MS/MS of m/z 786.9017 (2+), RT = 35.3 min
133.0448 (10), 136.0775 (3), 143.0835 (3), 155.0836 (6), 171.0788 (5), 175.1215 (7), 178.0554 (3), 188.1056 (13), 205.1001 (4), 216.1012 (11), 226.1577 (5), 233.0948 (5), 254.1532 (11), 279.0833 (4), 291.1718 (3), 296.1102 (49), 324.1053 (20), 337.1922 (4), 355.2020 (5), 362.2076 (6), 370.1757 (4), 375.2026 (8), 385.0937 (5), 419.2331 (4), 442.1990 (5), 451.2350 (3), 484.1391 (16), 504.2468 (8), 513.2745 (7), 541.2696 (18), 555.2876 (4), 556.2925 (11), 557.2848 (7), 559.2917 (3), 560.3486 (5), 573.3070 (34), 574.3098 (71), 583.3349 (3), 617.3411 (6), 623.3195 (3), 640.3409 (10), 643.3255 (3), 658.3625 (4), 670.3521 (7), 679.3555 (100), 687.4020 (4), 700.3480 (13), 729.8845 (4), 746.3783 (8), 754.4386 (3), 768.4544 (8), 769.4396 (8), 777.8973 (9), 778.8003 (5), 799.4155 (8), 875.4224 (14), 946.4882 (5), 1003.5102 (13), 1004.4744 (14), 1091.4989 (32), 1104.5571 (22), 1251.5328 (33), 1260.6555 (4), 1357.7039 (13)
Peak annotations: 188.1056: a2 | 216.1012: b2 | 254.1532: internal PGV | 291.1718: y3 | 355.2020: internal TPGV | 362.2076: y4 | 370.1757: b4 | 419.2331: y5 | 451.2350: b5-H2O | 556.2925: y6 | 559.2917: internal PGVTGF | 643.3255: y7 | 670.3521: y15-H2O²⁺ | 679.3555: y15²⁺ | 700.3480: y8 | 729.8845: y16²⁺ | 777.8973: precursor-H2O²⁺ | 799.4155: y9 | 946.4882: y10 | 1003.5102: y11 | 1104.5571: y12 | 1260.6555: y14 | 1357.7039: y15
Candidates, best first:
#1 NTPGVTGFVGSHGAGSK 0.99
PTMs: none | Molecular formula: C67H105N21O23 | Bond coverage: 14 of 16 | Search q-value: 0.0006 | Precursor neutral mass: 1571.789 Da

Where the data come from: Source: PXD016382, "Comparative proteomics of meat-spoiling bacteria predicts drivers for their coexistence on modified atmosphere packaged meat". Experimental condition: material: bacterial cells; medium: meat simulation medium; time: exponential growth phase. The peptides come from proteins digested with trypsin. Tandem mass spectra were obtained on Q Exactive HF-X by means of HCD fragmentation.